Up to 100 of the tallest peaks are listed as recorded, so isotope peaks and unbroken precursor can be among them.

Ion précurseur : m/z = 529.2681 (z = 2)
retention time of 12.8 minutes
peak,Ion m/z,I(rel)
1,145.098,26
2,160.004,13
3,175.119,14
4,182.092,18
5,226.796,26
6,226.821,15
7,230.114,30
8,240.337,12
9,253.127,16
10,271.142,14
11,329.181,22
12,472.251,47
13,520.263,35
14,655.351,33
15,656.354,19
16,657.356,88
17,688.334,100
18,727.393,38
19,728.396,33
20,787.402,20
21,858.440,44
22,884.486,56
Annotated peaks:
- y1 +R, 175.119
- y4 +PAE, 472.251
- y6 +SE, 688.334
- y7 +V, 787.402
- y8 +A, 858.440
- b3 +QAA, 271.142
- b2-H2O, 182.092
- b3-H2O, 253.127
- p-H2O++, 520.263
Hits:
1. QAAVSEPAER (prob. 0.99)
Molecular formula: C43H72N14O17 | Monoisotopic mass: 1056.5200 Da | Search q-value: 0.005

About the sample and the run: Sample from Salmonella enterica subsp. enterica serovar Typhimurium str. SL1344. Sample details: strain: SL1344; material: membrane protein pull-down; genotype: deletion of PBP3SAL; medium: LB pH 4.6; time: mid-exponential phase; extract: NP-40 solubilised membrane proteins. The peptides come from proteins digested with trypsin. Mass spectrometer: Orbitrap Exploris 240.